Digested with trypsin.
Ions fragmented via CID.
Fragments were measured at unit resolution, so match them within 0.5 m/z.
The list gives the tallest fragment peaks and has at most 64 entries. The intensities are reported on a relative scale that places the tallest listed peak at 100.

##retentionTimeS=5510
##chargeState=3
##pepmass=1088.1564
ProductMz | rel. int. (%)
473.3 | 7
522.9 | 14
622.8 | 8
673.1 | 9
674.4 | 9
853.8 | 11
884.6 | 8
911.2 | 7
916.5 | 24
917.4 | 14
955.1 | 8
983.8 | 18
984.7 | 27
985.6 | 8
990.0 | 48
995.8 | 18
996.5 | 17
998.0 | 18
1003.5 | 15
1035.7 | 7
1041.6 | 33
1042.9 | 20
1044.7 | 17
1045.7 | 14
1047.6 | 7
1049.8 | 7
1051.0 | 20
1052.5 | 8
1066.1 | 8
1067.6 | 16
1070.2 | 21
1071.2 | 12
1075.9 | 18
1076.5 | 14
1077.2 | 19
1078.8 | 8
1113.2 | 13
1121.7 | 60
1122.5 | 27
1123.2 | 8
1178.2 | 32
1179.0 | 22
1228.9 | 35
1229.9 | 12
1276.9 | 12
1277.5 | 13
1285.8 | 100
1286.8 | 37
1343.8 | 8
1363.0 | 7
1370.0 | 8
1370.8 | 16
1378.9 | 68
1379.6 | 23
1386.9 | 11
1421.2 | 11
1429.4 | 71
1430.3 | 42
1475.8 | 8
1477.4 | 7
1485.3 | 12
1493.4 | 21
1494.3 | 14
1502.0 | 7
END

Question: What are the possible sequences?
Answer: IYQTWNTLC[+57.0215]SSSDC[+57.0215]SDVSIKPSC[+57.0215]GPGSKQ
Certainty: 99%

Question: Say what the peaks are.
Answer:
| m/z | ion |
|---|---|
| 673.1 | y13++ |
| 853.8 | y16++ |
| 911.2 | y17++ |
| 955.1 | y18++ |
| 1121.7 | y21++ |
| 1178.2 | y22++ |
| 1228.9 | y23++ |
| 1285.8 | y24++ |
| 1378.9 | y25++ |
| 1429.4 | y26++ |
| 1113.2 | y21-H2O++ |
| 674.4 | b5-H2O |
| 1003.5 | b8-NH3 |

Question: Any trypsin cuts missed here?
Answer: 1: after K28.

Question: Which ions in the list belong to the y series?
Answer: y13, y16, y17, y18, y21, y22, y23, y24, y25 and y26.

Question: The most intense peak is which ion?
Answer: Ion y24++ is the peak at m/z 1285.8: the last 24 residues (NTLCSSSDCSDVSIKPSCGPGSKQ), charge 2+.